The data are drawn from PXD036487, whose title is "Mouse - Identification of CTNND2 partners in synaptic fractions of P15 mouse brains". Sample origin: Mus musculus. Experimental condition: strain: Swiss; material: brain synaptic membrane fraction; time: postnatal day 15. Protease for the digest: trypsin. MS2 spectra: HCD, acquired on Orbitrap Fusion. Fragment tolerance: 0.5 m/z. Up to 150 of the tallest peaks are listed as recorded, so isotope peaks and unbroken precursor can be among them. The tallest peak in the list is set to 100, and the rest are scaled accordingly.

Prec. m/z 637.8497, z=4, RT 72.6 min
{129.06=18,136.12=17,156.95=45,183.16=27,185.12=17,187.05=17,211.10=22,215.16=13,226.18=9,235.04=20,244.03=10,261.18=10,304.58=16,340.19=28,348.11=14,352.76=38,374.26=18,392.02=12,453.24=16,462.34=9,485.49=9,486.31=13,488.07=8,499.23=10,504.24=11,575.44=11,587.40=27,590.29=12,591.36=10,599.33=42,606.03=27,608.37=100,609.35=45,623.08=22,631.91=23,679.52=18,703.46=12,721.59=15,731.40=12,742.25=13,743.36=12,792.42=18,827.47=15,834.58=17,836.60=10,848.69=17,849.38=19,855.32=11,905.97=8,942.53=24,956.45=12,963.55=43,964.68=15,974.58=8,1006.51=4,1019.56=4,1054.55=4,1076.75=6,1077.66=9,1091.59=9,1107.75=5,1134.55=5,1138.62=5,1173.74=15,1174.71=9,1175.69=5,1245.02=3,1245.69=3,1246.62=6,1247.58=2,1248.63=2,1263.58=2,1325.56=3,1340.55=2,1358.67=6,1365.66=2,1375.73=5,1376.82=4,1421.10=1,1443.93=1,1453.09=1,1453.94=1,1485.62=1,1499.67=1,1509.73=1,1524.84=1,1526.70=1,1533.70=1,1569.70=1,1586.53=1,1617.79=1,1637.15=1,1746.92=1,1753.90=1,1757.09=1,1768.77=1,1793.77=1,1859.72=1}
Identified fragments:
y2 +NK: 261.18
y3 +I: 374.26
y5 +PH: 608.37
y6 +I: 721.59
y7 +L: 834.58
y8 +E: 963.55
y9 +I: 1076.75
y10 +P: 1173.74
y10^2+: 587.40
y15^2+: 836.60
y20^2+: 1138.62
b9: 974.58
b9^2+: 488.07
b12^2+ +SSN: 631.91
b13 +I: 1375.73
b19^2+: 1019.56
y1-H2O: 129.06
y5-H2O: 590.29
y6-H2O: 703.46
y15-H2O^2+: 827.47
b5-NH3: 504.24
b7-H2O: 731.40
b9-H2O: 956.45
b12-NH3: 1245.69
b12-H2O^2+: 623.08
b13-NH3: 1358.67
b13-H2O^2+: 679.52
b17-NH3^2+ or b17-H2O^2+: 905.97
y5 M+1: 609.35
y8 M+1: 964.68
y10 M+1: 1174.71
b13 M+1: 1376.82
Best hit: QGSFTIDKPSSNIPIELIPHINK (confidence 0.99)
PTMs: none
Formula: C115H186N30O35
Error: +0.0 ppm
Matched intensity: 46%
Bond coverage: 13 of 22
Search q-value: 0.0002
From protein: Centrosomal protein of 170 kDa (Cep170, Q6A065)
Protein positions: 827-849
Protein's organism: Mus musculus
Precursor neutral mass: 2547.370 Da